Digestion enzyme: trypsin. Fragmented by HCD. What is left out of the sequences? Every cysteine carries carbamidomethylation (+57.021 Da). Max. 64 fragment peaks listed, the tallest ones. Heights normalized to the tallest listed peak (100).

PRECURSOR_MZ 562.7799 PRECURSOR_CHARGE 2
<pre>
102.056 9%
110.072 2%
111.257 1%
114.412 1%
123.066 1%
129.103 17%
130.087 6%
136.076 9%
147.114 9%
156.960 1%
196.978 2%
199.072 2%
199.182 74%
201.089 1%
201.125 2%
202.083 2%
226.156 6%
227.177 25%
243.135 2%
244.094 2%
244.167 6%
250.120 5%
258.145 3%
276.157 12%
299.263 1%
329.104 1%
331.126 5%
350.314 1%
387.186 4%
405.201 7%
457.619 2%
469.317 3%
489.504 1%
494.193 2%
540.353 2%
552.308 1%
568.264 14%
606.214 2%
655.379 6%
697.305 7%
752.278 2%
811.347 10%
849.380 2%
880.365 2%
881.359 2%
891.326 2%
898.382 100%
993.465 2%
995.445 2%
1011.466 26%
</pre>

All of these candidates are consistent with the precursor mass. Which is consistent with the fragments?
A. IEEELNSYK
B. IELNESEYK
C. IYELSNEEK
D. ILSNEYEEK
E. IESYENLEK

Choose D, ILSNEYEEK. b and y ions matched to peaks: 3 for A, 3 for B, 4 for C, 9 for D and 4 for E.

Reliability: 99%
Peaks accounted for: 102.056 is Imm-E | 129.103 is y1-H2O | 130.087 is y1-NH3 | 136.076 is Imm-Y | 147.114 is y1 | 199.182 is a2 | 201.125 is int(LS) | 202.083 is int(SN) | 227.177 is b2 | 244.094 is int(NE) | 258.145 is y2-H2O | 276.157 is y2 | 331.126 is int(SNE) | 387.186 is y3-H2O | 405.201 is y3 | 494.193 is int(SNEY) | 568.264 is y4 | 697.305 is y5 | 811.347 is y6 | 880.365 is y7-H2O | 881.359 is y7-NH3 | 898.382 is y7 | 993.465 is y8-H2O | 1011.466 is y8